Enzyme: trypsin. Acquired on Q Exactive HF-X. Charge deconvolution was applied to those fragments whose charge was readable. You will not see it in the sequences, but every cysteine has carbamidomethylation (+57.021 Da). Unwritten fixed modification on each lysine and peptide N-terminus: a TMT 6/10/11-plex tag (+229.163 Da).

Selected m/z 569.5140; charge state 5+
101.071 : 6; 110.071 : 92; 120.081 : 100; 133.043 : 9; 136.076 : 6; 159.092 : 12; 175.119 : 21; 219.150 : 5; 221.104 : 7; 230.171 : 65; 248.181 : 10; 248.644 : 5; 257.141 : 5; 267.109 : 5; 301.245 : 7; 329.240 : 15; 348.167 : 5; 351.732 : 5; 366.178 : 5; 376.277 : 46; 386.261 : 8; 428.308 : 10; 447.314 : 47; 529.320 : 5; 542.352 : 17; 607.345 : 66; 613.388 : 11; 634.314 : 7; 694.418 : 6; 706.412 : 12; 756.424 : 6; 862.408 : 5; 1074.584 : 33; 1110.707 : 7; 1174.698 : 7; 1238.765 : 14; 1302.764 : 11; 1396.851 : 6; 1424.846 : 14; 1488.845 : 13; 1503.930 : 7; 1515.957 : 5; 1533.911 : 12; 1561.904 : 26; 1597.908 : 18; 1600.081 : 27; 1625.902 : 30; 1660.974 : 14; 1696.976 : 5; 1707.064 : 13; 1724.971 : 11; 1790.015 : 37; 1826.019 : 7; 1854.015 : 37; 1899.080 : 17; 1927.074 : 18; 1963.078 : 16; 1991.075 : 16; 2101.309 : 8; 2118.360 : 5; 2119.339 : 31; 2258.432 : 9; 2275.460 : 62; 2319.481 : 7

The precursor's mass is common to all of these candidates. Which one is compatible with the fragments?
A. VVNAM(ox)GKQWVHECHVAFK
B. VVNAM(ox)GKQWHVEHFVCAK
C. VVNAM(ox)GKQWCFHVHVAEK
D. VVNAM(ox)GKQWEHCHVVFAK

B = VVNAM(ox)GKQWHVEHFVCAK. Series b and y, matched ions: 10 for A, 15 for B, 8 for C and 9 for D.

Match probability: 0.99
Identified fragments: 101.071: imm Q; 110.071: imm H; 120.081: imm F; 133.043: imm C(cam); 159.092: imm W; 230.171: whole tag; 267.109: int(EH); 301.245: a1+; 329.240: b1+; 348.167: int(HVE-H2O); 366.178: int(HVE); 376.277: y1+; 428.308: b2+; 447.314: y2+; 542.352: b3+; 607.345: y3+; 613.388: b4+; 706.412: y4+; 1110.707: b7-CH4SO+; 1174.698: b7+; 1238.765: b8-CH4SO+; 1302.764: b8+; 1424.846: b9-CH4SO+; 1488.845: b9+; 1561.904: b10-CH4SO+; 1597.908: a10+; 1625.902: b10+; 1660.974: b11-CH4SO+; 1696.976: a11+; 1724.971: b11+; 1790.015: b12-CH4SO+; 1826.019: a12+; 1854.015: b12+; 1927.074: b13-CH4SO+; 1963.078: a13+; 1991.075: b13+